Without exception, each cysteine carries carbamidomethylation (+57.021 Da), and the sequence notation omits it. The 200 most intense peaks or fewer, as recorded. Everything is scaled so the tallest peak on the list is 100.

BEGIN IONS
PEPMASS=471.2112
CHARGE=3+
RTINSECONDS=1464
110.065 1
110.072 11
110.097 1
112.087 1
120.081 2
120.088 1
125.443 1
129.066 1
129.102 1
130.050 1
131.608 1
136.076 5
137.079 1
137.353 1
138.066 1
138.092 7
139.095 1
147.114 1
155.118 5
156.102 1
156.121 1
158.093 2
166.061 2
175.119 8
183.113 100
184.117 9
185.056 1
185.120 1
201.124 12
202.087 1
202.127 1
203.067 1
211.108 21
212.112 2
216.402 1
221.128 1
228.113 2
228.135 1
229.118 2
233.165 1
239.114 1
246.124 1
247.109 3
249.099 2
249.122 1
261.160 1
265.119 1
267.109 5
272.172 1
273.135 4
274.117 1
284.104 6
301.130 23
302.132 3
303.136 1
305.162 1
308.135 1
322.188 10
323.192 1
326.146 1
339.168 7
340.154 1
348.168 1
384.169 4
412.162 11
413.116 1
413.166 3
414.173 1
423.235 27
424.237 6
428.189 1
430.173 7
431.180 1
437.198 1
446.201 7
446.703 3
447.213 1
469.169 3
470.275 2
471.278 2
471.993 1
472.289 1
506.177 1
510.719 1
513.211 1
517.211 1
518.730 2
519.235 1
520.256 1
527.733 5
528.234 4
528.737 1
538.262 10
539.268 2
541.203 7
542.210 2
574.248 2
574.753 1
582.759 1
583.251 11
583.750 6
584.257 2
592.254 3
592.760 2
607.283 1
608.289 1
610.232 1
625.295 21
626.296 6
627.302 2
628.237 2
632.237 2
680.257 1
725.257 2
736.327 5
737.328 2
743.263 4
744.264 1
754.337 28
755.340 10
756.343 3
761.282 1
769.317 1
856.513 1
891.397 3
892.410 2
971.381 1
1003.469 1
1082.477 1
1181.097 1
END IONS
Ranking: {"EVQ[Deamidated]YHESDTFR": "uncertain", "EVQYHESDTFR selected as M+1": "outside chance"}
The 1 Da shift has two readings: isotope or deamidation.
Source protein: Advillin (AVIL, O75366)
Protein positions: 95-105
Peaks accounted for (best match):
110.072 → immonium H
112.087 → immonium R-NH3
120.081 → immonium F
136.076 → immonium Y
137.079 → immonium Y M+1
158.093 → y1-NH3
175.119 → y1
185.056 → int(SD-H2O)
201.124 → a2
202.127 → a2 M+1
203.067 → int(SD)
211.108 → b2-H2O
212.112 → b2-H2O M+1
221.128 → int(TF-CO)
229.118 → b2
239.114 → int(HE-CO)
249.099 → int(HE-H2O)
249.122 → int(TF)
267.109 → int(HE)
273.135 → int(YH-CO)
301.130 → int(YH)
302.132 → int(YH) M+1
303.136 → int(YH) M+2
305.162 → y2-NH3
322.188 → y2
323.192 → y2 M+1
340.154 → b3-H2O
423.235 → y3
424.237 → y3 M+1
430.173 → int(Q[Deamidated]YH)
431.180 → int(Q[Deamidated]YH) M+1
437.198 → y7-H2O^2+
446.201 → y7^2+
446.703 → y7^2+ M+1
469.169 → int(HESD)
518.730 → y8-H2O^2+
519.235 → y8-H2O^2+ M+1
520.256 → y4-H2O
527.733 → y8^2+
528.234 → y8^2+ M+1
528.737 → y8^2+ M+2
538.262 → y4
539.268 → y4 M+1
583.251 → y9-H2O^2+
583.750 → y9-H2O^2+ M+1
584.257 → y9-H2O^2+ M+2
592.254 → y9^2+
592.760 → y9^2+ M+1
607.283 → y5-H2O
608.289 → y5-H2O M+1
625.295 → y5
626.296 → y5 M+1
627.302 → y5 M+2
736.327 → y6-H2O
737.328 → y6-H2O M+1
754.337 → y6
755.340 → y6 M+1
756.343 → y6 M+2
769.317 → b6-H2O
891.397 → y7
971.381 → b8-H2O

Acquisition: Source organism: Homo sapiens. Protein digestion was performed with trypsin. Fragmentation technique: HCD.